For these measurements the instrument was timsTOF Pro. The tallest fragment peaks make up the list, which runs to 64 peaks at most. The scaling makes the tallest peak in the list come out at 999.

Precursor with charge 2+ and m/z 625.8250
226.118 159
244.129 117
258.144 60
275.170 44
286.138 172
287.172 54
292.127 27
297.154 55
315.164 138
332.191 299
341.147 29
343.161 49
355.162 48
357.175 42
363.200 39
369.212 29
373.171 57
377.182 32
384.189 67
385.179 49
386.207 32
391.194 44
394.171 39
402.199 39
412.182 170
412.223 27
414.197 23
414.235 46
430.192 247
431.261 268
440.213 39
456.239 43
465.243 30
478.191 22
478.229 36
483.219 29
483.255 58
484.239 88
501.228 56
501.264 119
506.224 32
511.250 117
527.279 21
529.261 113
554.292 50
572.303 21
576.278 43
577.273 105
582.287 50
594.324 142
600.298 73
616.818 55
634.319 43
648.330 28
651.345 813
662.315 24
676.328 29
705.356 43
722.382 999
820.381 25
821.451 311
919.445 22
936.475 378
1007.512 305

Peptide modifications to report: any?
None.

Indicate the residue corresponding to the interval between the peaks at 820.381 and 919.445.
Here the gap is 99.064, a match for valine (V) with its residue mass of 99.068.

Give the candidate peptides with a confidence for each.
GSVADVAGYVGQK, very high

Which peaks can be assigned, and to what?
y2 = 275.170; y3 = 332.191; y4 = 431.261; y5 = 594.324; y6 = 651.345; y7 = 722.382; y8 = 821.451; y9 = 936.475; y10 = 1007.512; b3 = 244.129; b4 = 315.164; b5 = 430.192; b6 = 529.261; b7 = 600.298; b9 = 820.381; b10 = 919.445; y2-NH3 = 258.144; y4-NH3 = 414.235; y6-NH3 = 634.319; y7-NH3 = 705.356; b3-H2O = 226.118; b4-H2O = 297.154; b5-H2O = 412.182; b6-H2O = 511.250; b7-H2O = 582.287; a4 = 287.172; a5 = 402.199; a6 = 501.264; a7 = 572.303; parent-H2O²⁺ = 616.818; int. VAD = 286.138; int. AGY = 292.127; int. DVAG = 343.161; int. ADVA = 357.175; int. SVAD = 373.171; int. GYVG = 377.182; int. VAGY = 391.194

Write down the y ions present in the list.
y2, y3, y4, y5, y6, y7, y8, y9 and y10.

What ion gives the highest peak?
Ion: y7. m/z: 722.382. Corresponds to the last 7 residues (AGYVGQK), charge 1+.

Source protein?
P24 oleosin (LOC101509783, A0A1S2XJM3, Cicer arietinum), residues 155 to 167.